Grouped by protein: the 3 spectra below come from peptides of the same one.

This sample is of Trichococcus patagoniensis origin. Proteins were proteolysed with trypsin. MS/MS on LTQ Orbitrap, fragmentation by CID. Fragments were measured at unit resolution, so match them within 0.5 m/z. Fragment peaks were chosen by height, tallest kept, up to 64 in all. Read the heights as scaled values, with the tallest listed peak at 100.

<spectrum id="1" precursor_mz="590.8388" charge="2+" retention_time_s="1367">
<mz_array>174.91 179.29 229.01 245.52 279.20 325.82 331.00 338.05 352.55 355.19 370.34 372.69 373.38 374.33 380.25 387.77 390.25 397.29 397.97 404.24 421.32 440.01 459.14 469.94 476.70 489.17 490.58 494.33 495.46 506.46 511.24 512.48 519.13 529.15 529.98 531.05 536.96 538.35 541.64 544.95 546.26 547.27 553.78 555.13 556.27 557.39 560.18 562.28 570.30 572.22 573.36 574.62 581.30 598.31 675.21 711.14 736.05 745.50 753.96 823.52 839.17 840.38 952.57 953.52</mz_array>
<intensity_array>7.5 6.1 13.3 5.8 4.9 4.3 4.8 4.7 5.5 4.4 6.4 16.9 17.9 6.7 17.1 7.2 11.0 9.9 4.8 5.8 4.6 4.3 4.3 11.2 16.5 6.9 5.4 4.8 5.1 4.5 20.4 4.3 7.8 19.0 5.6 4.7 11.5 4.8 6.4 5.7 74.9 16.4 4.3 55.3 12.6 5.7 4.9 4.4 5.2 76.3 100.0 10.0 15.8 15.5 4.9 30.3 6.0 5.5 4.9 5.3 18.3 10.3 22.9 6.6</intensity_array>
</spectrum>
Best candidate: VEIQLNSIHK, 99%
Matched peaks:
- b2, 229.01
- y3-NH3, 380.25
- y3, 397.29
- b4, 469.94
- y8^2, 476.70
- y5, 598.31
- y6, 711.14
- y7, 839.17
- y8, 952.57
- y8+i, 953.52

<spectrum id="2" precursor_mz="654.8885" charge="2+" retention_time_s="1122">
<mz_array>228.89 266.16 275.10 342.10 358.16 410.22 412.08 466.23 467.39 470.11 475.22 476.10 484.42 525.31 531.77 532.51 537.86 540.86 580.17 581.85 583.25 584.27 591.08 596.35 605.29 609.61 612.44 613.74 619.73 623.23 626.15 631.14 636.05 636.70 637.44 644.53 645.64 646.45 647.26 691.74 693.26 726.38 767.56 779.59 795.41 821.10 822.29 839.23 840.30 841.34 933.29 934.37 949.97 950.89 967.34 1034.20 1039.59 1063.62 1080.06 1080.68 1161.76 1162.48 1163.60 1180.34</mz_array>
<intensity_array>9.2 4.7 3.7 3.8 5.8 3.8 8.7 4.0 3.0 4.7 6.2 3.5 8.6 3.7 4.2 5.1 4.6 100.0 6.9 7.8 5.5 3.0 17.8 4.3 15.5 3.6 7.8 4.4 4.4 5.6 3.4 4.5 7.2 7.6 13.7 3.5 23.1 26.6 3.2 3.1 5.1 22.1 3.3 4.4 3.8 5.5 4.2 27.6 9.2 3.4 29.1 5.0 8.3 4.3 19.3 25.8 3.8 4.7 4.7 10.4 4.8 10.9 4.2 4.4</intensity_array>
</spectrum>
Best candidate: VEIQLNSIHKK, 99%
Matched peaks:
- b2, 228.89
- y2, 275.10
- b3, 342.10
- y3, 412.08
- b4, 470.11
- y8^2, 484.42
- y4, 525.31
- y9^2, 540.86
- b5, 583.25
- y10^2, 605.29
- prec-H2O^2, 645.64
- y6, 726.38
- y7, 839.23
- y7+i, 840.30
- y8, 967.34
- b9, 1034.20
- y9, 1080.68
- b10, 1162.48
- b10+i, 1163.60

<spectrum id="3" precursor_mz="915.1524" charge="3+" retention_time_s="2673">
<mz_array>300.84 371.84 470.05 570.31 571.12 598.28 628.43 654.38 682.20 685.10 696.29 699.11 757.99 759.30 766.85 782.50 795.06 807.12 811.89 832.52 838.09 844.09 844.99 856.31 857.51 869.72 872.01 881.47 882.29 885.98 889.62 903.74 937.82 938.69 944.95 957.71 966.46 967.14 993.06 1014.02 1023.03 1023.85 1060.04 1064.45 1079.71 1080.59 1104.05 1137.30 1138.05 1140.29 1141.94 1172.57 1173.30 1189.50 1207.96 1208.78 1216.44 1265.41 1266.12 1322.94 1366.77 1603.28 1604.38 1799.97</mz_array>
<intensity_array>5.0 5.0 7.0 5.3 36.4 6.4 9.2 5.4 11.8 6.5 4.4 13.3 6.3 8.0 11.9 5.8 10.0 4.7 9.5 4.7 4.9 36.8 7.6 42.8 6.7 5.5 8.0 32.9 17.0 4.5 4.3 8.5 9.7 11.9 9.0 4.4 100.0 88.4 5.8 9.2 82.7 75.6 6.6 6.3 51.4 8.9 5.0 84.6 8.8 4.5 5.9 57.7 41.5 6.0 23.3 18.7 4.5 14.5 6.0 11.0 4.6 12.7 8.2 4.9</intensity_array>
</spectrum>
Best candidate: VDNAADILGLTEYLDRKPAALSGGQR, 99%
Matched peaks:
- y11^2, 571.12
- y12^2, 628.43
- b7-NH3, 682.20
- y13^2, 685.10
- b7, 699.11
- y8, 759.30
- y14^2, 766.85
- y24^3, 844.09
- y9, 856.31
- y9+i, 857.51
- y16^2, 881.47
- y17^2, 937.82
- b17^2, 944.95
- y18-H2O^2, 957.71
- y18^2, 966.46
- b18^2, 993.06
- y19-H2O^2, 1014.02
- y19^2, 1023.03
- b20^2, 1064.45
- y20^2, 1079.71
- y21^2, 1137.30
- y22^2, 1172.57
- y23^2, 1207.96
- y24^2, 1265.41
- y25^2, 1322.94

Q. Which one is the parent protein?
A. Carbohydrate ABC transporter ATP-binding protein (CUT1 family) (C8U37_11175, A0A2T5IJI8).

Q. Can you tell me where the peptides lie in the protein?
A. VEIQLNSIHK (2-11), VEIQLNSIHKK (2-12), VDNAADILGLTEYLDRKPAALSGGQR (116-141).

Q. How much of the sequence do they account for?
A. 10% of the sequence (37 out of 369 residues).